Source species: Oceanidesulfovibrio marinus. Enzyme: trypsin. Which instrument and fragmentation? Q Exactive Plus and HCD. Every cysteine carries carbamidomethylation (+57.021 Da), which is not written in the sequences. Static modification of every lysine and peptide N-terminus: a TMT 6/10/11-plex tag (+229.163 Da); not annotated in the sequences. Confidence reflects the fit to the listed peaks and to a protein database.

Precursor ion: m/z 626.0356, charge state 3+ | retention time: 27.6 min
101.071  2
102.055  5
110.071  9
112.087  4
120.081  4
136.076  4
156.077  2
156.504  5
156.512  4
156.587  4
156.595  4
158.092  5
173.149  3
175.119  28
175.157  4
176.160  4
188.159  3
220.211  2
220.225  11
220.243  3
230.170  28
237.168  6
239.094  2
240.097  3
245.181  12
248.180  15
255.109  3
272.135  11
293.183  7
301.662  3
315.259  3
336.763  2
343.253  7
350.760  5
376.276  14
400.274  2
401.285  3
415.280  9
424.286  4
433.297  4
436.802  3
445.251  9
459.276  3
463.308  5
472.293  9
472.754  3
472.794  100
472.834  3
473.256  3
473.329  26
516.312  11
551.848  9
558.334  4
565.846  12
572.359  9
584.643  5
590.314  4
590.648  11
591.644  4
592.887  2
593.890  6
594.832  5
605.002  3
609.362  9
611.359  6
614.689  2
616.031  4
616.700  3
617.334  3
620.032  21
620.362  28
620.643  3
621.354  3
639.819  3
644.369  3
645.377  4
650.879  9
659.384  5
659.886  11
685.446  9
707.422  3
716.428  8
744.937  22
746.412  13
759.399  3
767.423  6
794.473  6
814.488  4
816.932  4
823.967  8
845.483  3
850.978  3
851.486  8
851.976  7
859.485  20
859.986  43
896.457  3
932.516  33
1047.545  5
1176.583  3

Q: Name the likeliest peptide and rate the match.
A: LKEDSVSTLGVNR
ID confidence: 0.99

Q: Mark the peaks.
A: 175.119 [y1] | 445.251 [y4] | 558.334 [y5] | 659.384 [y6] | 746.412 [y7] | 845.483 [y8] | 932.516 [y9] | 1047.545 [y10] | 1176.583 [y11] | 767.423 [y12^2] | 343.253 [b1] | 350.760 [b2^2] | 415.280 [b3^2] | 472.794 [b4^2] | 516.312 [b5^2] | 565.846 [b6^2] | 609.362 [b7^2] | 659.886 [b8^2] | 716.428 [b9^2] | 744.937 [b10^2] | 794.473 [b11^2] | 851.486 [b12^2] | 158.092 [y1-NH3] | 272.135 [y2-NH3] | 650.879 [b8-H2O^2] | 707.422 [b9-H2O^2] | 315.259 [a1] | 620.032 [p-H2O^3] | 620.362 [p-NH3^3] | 102.055 [E immonium] | 112.087 [R-NH3 immonium] | 230.170 [cleaved tag]

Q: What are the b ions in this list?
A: b1, b2, b3, b4, b5, b6, b7, b8, b9, b10, b11 and b12.

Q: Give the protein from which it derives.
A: Beta sliding clamp (DQK91_03980, A0A6P1ZNG6), residues 259 to 271.